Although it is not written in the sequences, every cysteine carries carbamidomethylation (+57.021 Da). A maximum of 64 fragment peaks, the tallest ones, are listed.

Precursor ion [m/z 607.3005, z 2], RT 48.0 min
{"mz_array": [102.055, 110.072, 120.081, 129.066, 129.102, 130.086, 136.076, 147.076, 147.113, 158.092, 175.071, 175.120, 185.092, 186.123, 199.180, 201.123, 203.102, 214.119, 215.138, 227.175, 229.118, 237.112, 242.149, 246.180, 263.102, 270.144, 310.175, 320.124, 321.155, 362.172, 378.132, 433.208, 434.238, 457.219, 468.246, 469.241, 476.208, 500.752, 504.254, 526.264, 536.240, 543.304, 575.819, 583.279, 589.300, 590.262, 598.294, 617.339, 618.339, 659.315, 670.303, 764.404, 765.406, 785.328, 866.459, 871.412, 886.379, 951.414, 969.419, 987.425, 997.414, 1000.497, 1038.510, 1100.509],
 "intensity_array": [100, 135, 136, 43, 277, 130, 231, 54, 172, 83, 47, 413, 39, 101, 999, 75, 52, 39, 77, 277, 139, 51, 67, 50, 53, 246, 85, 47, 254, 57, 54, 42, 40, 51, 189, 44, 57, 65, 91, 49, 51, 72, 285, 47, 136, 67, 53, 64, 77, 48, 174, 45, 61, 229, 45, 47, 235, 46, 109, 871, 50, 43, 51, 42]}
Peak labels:
129.10 → y1-H2O+
130.09 → y1-NH3+
136.08 → Imm-Y
147.11 → y1+
185.09 → int TT-H2O
199.18 → a2+
203.10 → int TT
215.14 → int IT
227.18 → b2+
310.18 → y2+
468.25 → y4+
598.29 → precursor-H2O++
670.30 → y6+
785.33 → y7+
886.38 → y8+
969.42 → y9-H2O+
987.43 → y9+
1100.51 → y10+
Proposed peptides:
1. LITTDSDGTYK | confident
Mods: none | Elemental formula: C52H84N12O21 | Monoisotopic mass: 1212.5874 Da | Precursor error: -0.8 ppm | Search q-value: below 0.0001 | Measured neutral mass: 1212.586 Da | Stretches of unproven order: S6-D7, G8-T9

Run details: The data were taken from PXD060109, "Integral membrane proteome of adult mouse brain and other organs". The sample was taken from Mus musculus. Proteins were cut into peptides with trypsin.